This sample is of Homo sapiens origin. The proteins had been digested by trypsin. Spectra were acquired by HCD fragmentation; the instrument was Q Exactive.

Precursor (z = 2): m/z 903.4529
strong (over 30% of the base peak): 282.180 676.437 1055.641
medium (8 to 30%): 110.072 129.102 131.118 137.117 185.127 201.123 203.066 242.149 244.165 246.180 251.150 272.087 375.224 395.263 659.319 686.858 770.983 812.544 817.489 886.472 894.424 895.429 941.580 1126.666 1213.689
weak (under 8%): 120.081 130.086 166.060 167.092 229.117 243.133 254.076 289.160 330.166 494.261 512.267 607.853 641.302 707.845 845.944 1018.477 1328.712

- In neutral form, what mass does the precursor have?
  The value is 1804.891 Da, the product of (m/z − 1.00728) and 2.

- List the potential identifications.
  DSSSTDSANEK[Label:13C(6)15N(2)]PALIPR[Label:13C(6)15N(4)]
Reliability: 99%

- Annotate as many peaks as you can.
  676.437 is y6, 282.180 is y2, 1055.641 is y9, 812.544 is y7, 1213.689 is y11, 272.087 is b3-18, 941.580 is y8, 185.127 is y1, 203.066 is b2, 395.263 is y3, 1126.666 is y10, 845.944 is y16^2, 1328.712 is y12

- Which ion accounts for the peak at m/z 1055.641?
  m/z 1055.641 = y9; the last 9 residues (NEKPALIPR), charge 1+.

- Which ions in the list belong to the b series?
  b2.

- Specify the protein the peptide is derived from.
  SPATS2-like protein (SPATS2L, Q9NUQ6), residues 114 to 130.